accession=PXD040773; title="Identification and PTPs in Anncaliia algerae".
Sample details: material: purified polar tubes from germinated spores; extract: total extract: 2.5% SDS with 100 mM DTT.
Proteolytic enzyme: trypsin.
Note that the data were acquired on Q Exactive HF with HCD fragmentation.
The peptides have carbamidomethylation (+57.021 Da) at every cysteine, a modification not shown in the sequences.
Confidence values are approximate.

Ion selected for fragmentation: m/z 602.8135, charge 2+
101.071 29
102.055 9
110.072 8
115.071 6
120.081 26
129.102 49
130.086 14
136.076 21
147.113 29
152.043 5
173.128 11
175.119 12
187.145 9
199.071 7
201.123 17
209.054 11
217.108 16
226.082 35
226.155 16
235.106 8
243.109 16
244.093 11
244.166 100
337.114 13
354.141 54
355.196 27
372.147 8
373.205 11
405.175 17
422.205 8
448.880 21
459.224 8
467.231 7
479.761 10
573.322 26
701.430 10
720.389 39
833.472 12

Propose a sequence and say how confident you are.
ENQLFSIEPK 99%

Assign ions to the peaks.
101.071 is immonium Q, 102.055 is a1, 120.081 is immonium F, 129.102 is y1-H2O, 130.086 is y1-NH3, 147.113 is y1, 173.128 is internal SI-CO, 201.123 is internal SI, 226.082 is b2-H2O, 226.155 is y2-H2O, 235.106 is internal FS, 243.109 is internal NQ, 244.093 is b2, 244.166 is y2, 354.141 is b3-H2O, 355.196 is y3-H2O, 372.147 is b3, 373.205 is y3, 467.231 is b4-H2O, 573.322 is y5, 720.389 is y6, 833.472 is y7

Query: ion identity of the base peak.
m/z 244.166: y2, the last 2 residues (PK), charge 1+.

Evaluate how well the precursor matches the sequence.
By calculation the m/z is 602.8141, which means an error of -0.9 ppm.

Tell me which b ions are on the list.
b2 and b3.